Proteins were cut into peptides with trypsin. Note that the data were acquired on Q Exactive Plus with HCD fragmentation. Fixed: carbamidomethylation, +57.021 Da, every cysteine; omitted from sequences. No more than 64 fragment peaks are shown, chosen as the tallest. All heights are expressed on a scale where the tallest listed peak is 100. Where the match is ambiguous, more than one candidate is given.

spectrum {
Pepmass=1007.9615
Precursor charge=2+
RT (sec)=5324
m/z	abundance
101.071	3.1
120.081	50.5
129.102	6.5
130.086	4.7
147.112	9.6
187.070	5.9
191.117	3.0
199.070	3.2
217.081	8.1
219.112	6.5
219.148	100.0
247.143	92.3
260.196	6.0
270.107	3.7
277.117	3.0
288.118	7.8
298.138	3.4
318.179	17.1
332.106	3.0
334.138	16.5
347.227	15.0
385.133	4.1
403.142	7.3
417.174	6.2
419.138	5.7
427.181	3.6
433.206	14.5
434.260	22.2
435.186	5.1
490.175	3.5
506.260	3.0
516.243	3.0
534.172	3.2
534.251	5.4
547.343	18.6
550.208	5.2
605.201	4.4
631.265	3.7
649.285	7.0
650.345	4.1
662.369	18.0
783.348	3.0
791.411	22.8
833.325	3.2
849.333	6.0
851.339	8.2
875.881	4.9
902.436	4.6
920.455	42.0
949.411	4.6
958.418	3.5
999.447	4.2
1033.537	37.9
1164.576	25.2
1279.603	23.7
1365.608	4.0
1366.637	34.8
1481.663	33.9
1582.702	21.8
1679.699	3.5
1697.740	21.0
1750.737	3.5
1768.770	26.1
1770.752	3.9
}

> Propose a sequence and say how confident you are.
VFADTDSDMLEEDLSSLK
Confidence: 0.99
Not ruled out: -

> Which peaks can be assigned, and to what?
147.112 -> y1; 260.196 -> y2; 347.227 -> y3; 434.260 -> y4; 547.343 -> y5; 662.369 -> y6; 791.411 -> y7; 920.455 -> y8; 1033.537 -> y9; 1164.576 -> y10; 1279.603 -> y11; 1366.637 -> y12; 1481.663 -> y13; 1582.702 -> y14; 1697.740 -> y15; 1768.770 -> y16; 958.418 -> y17^2; 247.143 -> b2; 318.179 -> b3; 433.206 -> b4; 534.251 -> b5; 649.285 -> b6; 851.339 -> b8; 129.102 -> y1-18; 130.086 -> y1-17; 902.436 -> y8-18; 783.348 -> y14-17^2; 875.881 -> y16-18^2; 949.411 -> y17-18^2; 516.243 -> b5-18; 631.265 -> b6-18; 833.325 -> b8-18; 219.148 -> a2; 506.260 -> a5; 999.447 -> prec-17^2; 187.070 -> internal AD; 191.117 -> internal FA-28; 199.070 -> internal DT-18; 217.081 -> internal DT; 219.112 -> internal FA; 270.107 -> internal ADT-18; 288.118 -> internal ADT; 332.106 -> internal DTD; 334.138 -> internal FAD; 403.142 -> internal ADTD; 419.138 -> internal DTDS; 435.186 -> internal FADT; 120.081 -> Imm-F

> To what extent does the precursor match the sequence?
That is an error of -0.2 ppm, since the calculated m/z is 1007.9617.

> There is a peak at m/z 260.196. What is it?
That peak, m/z 260.196, is y2: the last 2 residues (LK), charge 1+.

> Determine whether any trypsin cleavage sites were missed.
Zero.

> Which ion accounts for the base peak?
The identity of the m/z 219.148 peak is a2: the first 2 residues (VF), charge 1+, minus CO.